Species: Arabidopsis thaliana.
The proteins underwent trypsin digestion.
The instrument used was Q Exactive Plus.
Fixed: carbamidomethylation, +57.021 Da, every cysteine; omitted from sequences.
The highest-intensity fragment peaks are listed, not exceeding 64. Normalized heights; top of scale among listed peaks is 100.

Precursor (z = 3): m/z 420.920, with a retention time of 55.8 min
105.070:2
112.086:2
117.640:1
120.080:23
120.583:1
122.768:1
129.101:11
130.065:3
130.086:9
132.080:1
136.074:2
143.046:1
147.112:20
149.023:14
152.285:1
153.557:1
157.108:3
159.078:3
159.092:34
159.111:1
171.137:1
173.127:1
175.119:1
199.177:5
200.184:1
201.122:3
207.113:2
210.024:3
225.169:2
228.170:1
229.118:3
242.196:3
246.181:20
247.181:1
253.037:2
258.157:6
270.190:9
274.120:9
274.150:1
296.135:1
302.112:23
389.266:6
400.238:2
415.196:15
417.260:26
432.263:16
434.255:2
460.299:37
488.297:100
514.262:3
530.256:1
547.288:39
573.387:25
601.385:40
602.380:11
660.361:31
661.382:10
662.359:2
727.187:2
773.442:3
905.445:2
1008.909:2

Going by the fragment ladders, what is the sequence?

The precursor, m/z 420.920 with charge state 3+, has neutral mass 1259.738 Da.

y series, read from the C-terminus, beginning at water plus a proton (19.018):
y1 147.112: +128.094 = K
y2 246.181: +99.069 = V
y3 432.263: +186.082 = W
y4 547.288: +115.025 = D
y5 660.361: +113.073 = L/I
y6 773.442: +113.081 = L/I
Whole peptide (MH+) minus the last y ion: 487.30 = unidentified residues

Here is the b series, read from the N-terminus and starting from a proton (1.007):
b2 270.190: +269.183 = a gap consistent with L/I + R
b3 417.260: +147.070 = F
b4 488.297: +71.037 = A
b5 601.385: +113.088 = L/I

From these steps alone: [269.183 Da]FALLDWVK. L stands for leucine or isoleucine, which have the same mass.

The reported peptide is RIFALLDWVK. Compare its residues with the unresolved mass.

RI weighs 269.185, for the gap of 269.183.
Its calculated mass is 1259.739 Da, and the precursor gives 1259.738.

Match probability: 99%
Labelled peaks: 147.112 is y_1 +K; 246.181 is y_2 +V; 432.263 is y_3 +W; 547.288 is y_4 +D; 274.150 is y_4++; 660.361 is y_5 +L; 773.442 is y_6 +L; 270.190 is b_2 +RI; 417.260 is b_3 +F; 488.297 is b_4 +A; 601.385 is b_5 +L; 129.101 is y_1-H2O; 130.086 is y_1-NH3; 228.170 is y_2-H2O; 530.256 is y_4-NH3; 400.238 is b_3-NH3; 242.196 is a_2; 389.266 is a_3; 460.299 is a_4; 573.387 is a_5; 201.122 is internal LD-CO; 229.118 is internal LD; 274.120 is internal DW-CO; 302.112 is internal DW; 415.196 is internal LDW; 514.262 is internal LDWV; 112.086 is imm(R-NH3); 120.080 is imm(F); 159.092 is imm(W)